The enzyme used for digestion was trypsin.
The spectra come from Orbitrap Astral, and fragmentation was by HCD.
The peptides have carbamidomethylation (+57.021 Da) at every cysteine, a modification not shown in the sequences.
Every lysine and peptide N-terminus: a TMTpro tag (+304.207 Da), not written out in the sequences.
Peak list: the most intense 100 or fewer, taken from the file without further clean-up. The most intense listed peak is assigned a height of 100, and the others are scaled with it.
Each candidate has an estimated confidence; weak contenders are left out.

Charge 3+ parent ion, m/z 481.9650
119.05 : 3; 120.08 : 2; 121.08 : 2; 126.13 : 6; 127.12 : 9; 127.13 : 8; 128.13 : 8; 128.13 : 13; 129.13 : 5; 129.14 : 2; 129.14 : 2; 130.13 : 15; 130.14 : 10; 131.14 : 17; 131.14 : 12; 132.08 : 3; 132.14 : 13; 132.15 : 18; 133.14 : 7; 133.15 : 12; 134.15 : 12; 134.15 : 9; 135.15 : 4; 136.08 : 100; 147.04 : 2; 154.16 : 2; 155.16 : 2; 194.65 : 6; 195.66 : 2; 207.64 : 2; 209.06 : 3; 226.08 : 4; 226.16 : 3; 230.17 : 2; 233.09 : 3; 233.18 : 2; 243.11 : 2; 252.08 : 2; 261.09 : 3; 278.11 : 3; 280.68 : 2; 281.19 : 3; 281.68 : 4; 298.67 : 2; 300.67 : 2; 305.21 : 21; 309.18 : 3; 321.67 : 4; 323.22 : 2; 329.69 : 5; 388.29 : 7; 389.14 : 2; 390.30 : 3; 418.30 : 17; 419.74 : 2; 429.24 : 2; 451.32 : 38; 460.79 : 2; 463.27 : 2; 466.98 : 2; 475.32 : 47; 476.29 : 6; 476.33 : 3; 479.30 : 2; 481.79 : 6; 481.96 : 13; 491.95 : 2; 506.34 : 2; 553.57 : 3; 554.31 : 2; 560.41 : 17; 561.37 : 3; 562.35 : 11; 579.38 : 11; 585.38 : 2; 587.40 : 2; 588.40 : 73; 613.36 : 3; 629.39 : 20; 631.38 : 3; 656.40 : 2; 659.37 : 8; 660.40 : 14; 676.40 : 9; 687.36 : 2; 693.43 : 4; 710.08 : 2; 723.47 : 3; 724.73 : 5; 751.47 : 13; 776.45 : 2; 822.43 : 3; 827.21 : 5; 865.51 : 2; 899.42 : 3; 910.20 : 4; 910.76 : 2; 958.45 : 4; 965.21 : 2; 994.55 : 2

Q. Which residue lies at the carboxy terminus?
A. K, lysine.

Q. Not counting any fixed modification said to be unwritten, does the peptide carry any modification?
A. No, none to report.

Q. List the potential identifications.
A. IGLYNQK, probability 0.98

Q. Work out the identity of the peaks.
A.
mz,ion
136.08,Imm-Y
588.40,b3
475.32,b2
451.32,y1
305.21,intact tag
132.15,tag reporter
131.14,tag reporter
560.41,a3
418.30,b1
130.13,tag reporter
132.14,tag reporter
481.96,p+++
128.13,tag reporter
751.47,b4
131.14,tag reporter
134.15,tag reporter
133.15,tag reporter
562.35,y2-NH3
579.38,y2
130.14,tag reporter
127.12,tag reporter
676.40,y3-NH3
134.15,tag reporter
128.13,tag reporter
127.13,tag reporter
133.14,tag reporter
126.13,tag reporter
476.29,p-NH3+++
129.13,tag reporter
693.43,y3
135.15,tag reporter
281.68,y2-NH3++
278.11,int YN
561.37,y2-H2O
226.16,y1++
723.47,a4
476.33,b2 isotope
390.30,a1
129.14,tag reporter
865.51,b5
129.14,tag reporter
243.11,int NQ

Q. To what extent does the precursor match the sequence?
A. Error in ppm: -0.7 (calculated m/z 481.9654).